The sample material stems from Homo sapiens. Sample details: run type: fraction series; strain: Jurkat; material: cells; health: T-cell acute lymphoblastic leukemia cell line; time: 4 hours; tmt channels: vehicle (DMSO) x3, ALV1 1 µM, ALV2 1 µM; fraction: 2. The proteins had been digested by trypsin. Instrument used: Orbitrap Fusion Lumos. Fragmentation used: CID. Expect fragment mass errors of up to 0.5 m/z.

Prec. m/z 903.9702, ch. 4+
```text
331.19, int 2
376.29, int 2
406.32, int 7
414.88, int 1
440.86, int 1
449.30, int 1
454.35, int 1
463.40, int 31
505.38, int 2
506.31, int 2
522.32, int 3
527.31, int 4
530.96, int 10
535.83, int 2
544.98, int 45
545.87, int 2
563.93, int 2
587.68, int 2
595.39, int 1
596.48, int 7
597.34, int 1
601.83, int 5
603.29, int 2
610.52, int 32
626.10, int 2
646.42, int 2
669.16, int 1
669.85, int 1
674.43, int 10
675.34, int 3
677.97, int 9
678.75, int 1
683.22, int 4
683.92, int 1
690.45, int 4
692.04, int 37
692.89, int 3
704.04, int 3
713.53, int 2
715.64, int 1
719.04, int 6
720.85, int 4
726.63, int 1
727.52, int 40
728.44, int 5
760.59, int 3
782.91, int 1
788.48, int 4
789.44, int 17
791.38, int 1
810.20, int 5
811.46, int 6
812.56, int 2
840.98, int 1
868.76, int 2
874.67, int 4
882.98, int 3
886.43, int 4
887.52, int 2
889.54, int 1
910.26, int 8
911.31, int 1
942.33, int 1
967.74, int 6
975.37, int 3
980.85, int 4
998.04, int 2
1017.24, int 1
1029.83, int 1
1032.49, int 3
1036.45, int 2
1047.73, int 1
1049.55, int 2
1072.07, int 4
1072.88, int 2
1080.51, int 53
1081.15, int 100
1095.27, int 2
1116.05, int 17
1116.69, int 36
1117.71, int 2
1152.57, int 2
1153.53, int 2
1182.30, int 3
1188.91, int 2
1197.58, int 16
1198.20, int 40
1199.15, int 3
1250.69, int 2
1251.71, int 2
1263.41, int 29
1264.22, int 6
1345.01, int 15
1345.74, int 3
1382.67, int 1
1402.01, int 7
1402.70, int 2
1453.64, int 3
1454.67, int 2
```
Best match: (tmt)-TPVFHNYMYAPEDAEVLRPYSNVSNLK(tmt)
Estimated probability: 99%
Lower-ranked matches: none
Elemental formula: C159[13C]8H252N38[15N]2O47S; Monoisotopic mass: 3611.8488 Da; Error: +0.8 ppm; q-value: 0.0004; Protein: Myotubularin-related protein 5 (SBF1, O95248); Protein positions: 1565-1591; Species: Homo sapiens; Precursor neutral mass: 3611.852 Da
Fragment annotation:
1080.51,y17²⁺
544.98,b7²⁺
727.52,b10²⁺
692.04,b9²⁺
610.52,b8²⁺
463.40,b6²⁺
1263.41,y20²⁺
789.44,y5
1116.05,y18²⁺
1197.58,y19²⁺
1345.01,y21²⁺
674.43,b4
910.26,y14²⁺
1402.01,y22²⁺
406.32,b5²⁺
811.46,b5
967.74,y15²⁺
810.20,y12²⁺
690.45,y4
874.67,y13²⁺
886.43,y6-NH3
527.31,b3
760.59,y11²⁺
675.34,b4+i
704.04,y10²⁺
1453.64,b10
1182.30,b18²⁺
646.42,a4
1250.69,y9
887.52,y6-NH3+i
376.29,y1
1454.67,b10+i
998.04,b15²⁺
331.19,b1
812.56,b5+i
1251.71,y9+i